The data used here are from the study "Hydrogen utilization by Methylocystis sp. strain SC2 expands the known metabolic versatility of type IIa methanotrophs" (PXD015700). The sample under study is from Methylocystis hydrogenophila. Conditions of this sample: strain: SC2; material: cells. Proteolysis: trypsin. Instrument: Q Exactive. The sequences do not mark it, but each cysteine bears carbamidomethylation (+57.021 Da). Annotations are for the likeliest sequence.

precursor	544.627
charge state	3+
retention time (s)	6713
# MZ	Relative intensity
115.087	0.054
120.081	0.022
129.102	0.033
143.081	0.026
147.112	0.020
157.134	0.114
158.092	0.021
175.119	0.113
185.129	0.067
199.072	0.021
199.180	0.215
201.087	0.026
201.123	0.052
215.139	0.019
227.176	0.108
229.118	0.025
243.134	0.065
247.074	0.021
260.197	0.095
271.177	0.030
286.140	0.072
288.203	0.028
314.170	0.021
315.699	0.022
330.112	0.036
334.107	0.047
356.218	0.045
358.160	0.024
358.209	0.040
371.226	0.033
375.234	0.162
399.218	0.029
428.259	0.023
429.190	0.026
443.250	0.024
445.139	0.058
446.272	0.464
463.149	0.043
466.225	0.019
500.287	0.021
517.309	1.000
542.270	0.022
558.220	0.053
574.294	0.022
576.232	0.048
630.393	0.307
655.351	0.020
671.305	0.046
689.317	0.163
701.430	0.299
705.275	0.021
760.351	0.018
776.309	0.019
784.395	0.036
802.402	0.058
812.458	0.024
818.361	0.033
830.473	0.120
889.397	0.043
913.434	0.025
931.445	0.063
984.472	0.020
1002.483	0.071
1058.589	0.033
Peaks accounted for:
| m/z | ion |
|---|---|
| 175.12 | y1 +R |
| 288.20 | y2 +L |
| 375.23 | y3 +S |
| 446.27 | y4 +A |
| 517.31 | y5 +A |
| 630.39 | y6 +I |
| 315.70 | y6²⁺ |
| 701.43 | y7 +A |
| 830.47 | y8 +E |
| 1058.59 | y10 +DL |
| 227.18 | b2 +LL |
| 356.22 | b3 +E |
| 443.25 | b4 +S |
| 574.29 | b5 +M |
| 689.32 | b6 +D |
| 802.40 | b7 +L |
| 931.45 | b8 +E |
| 1002.48 | b9 +A |
| 158.09 | y1-NH3 |
| 271.18 | y2-NH3 |
| 358.21 | y3-NH3 |
| 428.26 | y4-H2O |
| 500.29 | y5-NH3 |
| 812.46 | y8-H2O |
| 671.31 | b6-H2O |
| 784.40 | b7-H2O |
| 913.43 | b8-H2O |
| 984.47 | b9-H2O |
| 199.18 | a2 |
| 115.09 | AA-CO internal |
| 143.08 | AA internal |
| 157.13 | AI-CO internal |
| 185.13 | AI internal |
| 201.09 | EA internal |
| 201.12 | SL internal |
| 215.14 | LE-CO internal |
| 229.12 | DL internal |
| 243.13 | LE internal |
| 247.07 | MD internal |
| 314.17 | LEA internal |
| 334.11 | SMD internal |
| 358.16 | DLE internal |
| 463.15 | ESMD internal |
Peptide call: LLESMDLEAIAASLR [99%]
Modifications: none | Chemical formula: C70H122N18O24S | Intensity explained: 85% | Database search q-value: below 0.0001 | Protein match: DNA-directed RNA polymerase subunit beta' (rpoC, A0A3G8M113) | Observed mass: 1630.859 Da | Residues whose order the peaks leave open: none